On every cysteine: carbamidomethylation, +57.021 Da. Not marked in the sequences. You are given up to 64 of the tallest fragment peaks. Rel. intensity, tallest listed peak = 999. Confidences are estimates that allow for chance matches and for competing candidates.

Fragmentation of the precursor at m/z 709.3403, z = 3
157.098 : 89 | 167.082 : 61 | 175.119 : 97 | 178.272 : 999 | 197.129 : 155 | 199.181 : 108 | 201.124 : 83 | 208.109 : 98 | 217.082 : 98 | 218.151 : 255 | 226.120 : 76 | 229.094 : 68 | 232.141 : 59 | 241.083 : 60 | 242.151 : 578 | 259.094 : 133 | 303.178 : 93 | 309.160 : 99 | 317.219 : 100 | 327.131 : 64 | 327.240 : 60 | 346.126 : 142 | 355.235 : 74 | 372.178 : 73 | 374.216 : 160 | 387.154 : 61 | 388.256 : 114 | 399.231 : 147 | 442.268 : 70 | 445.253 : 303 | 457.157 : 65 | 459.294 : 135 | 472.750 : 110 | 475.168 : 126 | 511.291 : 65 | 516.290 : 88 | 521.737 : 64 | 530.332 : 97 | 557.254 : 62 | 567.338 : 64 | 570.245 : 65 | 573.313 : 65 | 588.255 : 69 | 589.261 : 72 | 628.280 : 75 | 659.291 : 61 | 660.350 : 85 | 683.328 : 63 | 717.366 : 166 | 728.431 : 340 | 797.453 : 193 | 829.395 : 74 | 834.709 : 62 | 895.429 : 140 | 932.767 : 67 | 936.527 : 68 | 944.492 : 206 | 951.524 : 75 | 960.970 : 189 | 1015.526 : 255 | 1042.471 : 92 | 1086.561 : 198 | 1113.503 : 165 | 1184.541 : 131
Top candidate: GAILSEEELAAM(ox)S(ph)PTAAAVAK [99%]
Mods: oxidation on M12 and phosphorylation on S13; Molecular formula: C87H149N22O35PS; Theoretical neutral mass: 2125.0014 Da; Mass error: -1.1 ppm; Residues the ladder does not order: G1-I3, P14-T15, A20-K21
Interpreted peaks: 201.124 (y2-NH3), 217.082 (int(SE)), 218.151 (y2), 241.083 (int(EE-H2O)), 242.151 (b3), 259.094 (int(EE)), 317.219 (y3), 327.240 (a4), 346.126 (int(SEE)), 355.235 (b4), 372.178 (int(EEL)), 388.256 (y4), 399.231 (y9-H3PO4 2+), 442.268 (b5), 459.294 (y5), 472.750 (y10-H3PO4 2+), 475.168 (int(SEEE)), 511.291 (int(PTAAAV)), 521.737 (y10 2+), 530.332 (y6), 557.254 (y11 2+), 728.431 (y8), 797.453 (y9-H3PO4), 829.395 (b8), 895.429 (y9), 944.492 (y10-H3PO4), 1015.526 (y11-H3PO4), 1042.471 (y10), 1086.561 (y12-H3PO4), 1113.503 (y11), 1184.541 (y12)

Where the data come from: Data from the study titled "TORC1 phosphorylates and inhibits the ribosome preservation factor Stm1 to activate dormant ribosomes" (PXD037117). The study covers Saccharomyces cerevisiae and Homo sapiens. Experimental condition: extract: phosphopeptides (Fe(III)-IMAC enrichment). Spectra were acquired on Orbitrap Fusion Lumos.